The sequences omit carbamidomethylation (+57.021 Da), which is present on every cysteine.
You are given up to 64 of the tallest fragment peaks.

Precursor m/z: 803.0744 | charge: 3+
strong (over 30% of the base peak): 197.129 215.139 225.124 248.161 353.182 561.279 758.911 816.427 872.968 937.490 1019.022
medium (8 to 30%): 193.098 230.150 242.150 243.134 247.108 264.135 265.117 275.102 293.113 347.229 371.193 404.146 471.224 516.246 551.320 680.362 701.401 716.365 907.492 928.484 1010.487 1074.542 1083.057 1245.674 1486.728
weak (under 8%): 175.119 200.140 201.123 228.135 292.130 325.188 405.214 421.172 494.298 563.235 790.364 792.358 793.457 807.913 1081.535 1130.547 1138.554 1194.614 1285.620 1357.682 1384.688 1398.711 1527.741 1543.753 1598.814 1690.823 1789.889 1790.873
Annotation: 248.161: y2; 347.229: y3; 494.298: y4; 551.320: y5; 680.362: y6; 907.492: y8; 701.401: y12^2; 758.911: y13^2; 816.427: y14^2; 872.968: y15^2; 937.490: y16^2; 1019.022: y17^2; 1083.057: y18^2; 243.134: b2; 371.193: b3; 230.150: y2-H2O; 807.913: y14-NH3^2; 928.484: y16-H2O^2; 1074.542: y18-NH3^2; 225.124: b2-H2O; 353.182: b3-H2O; 516.246: b4-H2O; 215.139: a2; 200.140: int IN-CO; 201.123: int VT; 228.135: int IN; 242.150: int LQ; 264.135: int QY-CO; 265.117: int YE-CO; 275.102: int YE-H2O; 292.130: int QY; 293.113: int YE; 405.214: int LQY; 421.172: int QYE
Putative IDs:
1. ELQYEIDDRPQINLEGFVTK: almost certain
Mods: none
Theoretical neutral mass: 2406.2067 Da
Matched intensity: 69%
Bond coverage: 13 of 19
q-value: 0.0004

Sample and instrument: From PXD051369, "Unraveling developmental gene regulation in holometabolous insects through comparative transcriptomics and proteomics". Organism: Bombyx mori. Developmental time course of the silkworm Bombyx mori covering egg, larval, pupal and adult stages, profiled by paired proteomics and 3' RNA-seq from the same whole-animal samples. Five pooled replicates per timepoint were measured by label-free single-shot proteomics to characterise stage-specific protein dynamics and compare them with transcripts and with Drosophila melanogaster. Digest: trypsin. The spectra come from Orbitrap Exploris 480, and fragmentation was by HCD.